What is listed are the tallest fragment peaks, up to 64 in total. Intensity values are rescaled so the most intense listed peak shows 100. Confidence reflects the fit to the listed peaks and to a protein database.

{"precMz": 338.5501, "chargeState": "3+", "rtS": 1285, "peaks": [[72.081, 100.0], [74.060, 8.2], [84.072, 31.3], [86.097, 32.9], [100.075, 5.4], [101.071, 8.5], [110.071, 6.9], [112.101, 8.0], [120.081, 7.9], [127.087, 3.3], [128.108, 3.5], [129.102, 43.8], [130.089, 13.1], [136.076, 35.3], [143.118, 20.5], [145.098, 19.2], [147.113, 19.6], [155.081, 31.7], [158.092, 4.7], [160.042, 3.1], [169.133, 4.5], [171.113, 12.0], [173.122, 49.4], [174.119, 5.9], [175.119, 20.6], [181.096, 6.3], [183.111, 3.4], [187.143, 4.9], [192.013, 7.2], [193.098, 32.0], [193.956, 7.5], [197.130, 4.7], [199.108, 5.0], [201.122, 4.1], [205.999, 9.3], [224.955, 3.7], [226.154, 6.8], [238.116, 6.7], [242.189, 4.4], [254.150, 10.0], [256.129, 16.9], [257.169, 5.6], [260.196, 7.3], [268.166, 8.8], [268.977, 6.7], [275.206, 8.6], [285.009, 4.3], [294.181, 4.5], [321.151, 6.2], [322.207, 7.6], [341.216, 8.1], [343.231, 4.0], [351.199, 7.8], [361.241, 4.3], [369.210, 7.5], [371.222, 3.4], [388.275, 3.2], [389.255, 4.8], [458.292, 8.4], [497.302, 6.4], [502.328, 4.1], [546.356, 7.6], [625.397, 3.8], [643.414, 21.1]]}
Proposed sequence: VATVPGTLKK (confidence 0.98)
Formula: C46H84N12O13 | Theoretical neutral mass: 1012.6281 Da | Bonds covered: 5 of 9 | Organism: Mus musculus | Measured neutral mass: 1012.628 Da | Residues the ladder does not order: V1-A2, T3-V4, G6-L8
Peak annotations:
mz,ion
147.113,y1
74.060,y1 2+
275.206,y2
546.356,y5
643.414,y6
322.207,y6 2+
171.113,b2
371.222,b4
129.102,y1-H2O
625.397,y6-H2O
254.150,b3-H2O
143.118,a2
343.231,a4
238.116,PGT-H2O internal
256.129,PGT internal
369.210,ATVP internal
497.302,PGTLK internal
72.081,immonium V
86.097,immonium L/I

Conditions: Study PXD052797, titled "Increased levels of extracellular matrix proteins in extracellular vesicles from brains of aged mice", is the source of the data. The sample was prepared from Mus musculus. Recorded for this sample: strain: C57BL/6J; material: brain extracellular vesicles. Digestion: trypsin. The instrument was Q Exactive HF.